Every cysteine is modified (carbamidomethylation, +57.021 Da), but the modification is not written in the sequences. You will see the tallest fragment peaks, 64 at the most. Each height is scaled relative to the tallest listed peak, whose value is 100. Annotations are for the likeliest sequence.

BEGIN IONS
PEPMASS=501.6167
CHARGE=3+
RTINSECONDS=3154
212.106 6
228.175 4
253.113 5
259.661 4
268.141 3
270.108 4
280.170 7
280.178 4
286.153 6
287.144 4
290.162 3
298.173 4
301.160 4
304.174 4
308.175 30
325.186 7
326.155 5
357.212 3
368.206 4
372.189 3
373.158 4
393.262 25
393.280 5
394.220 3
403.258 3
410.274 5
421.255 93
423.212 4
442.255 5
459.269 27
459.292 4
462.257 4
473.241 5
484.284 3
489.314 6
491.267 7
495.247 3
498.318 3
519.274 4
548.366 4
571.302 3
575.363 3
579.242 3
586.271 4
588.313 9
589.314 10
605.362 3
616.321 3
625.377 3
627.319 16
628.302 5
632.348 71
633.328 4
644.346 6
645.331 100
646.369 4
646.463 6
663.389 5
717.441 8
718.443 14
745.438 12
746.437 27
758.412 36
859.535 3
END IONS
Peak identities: 645.331 = y7 | 421.255 = b4 | 632.348 = b6 | 758.412 = y8 | 308.175 = b3 | 459.269 = y5 | 393.262 = a4 | 627.319 = y7-H2O | 745.438 = b7 | 588.313 = y6 | 717.441 = a7 | 325.186 = IPN internal | 286.153 = y3-NH3 | 212.106 = PN internal | 628.302 = y7-NH3 | 259.661 = b5(2+) | 280.178 = a3 | 646.369 = y13-NH3(2+) | 290.162 = b3-H2O
Assignment: HGLIPNLLGEGVGAR (confident)
PTMs: none
Molecular formula: C66H111N21O19
Theoretical neutral mass: 1501.8365 Da
Matched intensity: 68%
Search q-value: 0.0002
Residues whose order the peaks leave open: H1-L3, G11-R15

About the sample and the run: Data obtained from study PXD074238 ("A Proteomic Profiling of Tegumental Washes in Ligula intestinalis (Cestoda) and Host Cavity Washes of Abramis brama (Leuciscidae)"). Conditions of this sample: extract: PBS wash with protease inhibitors. For digestion, trypsin was used. Analysis was carried out on timsTOF Pro.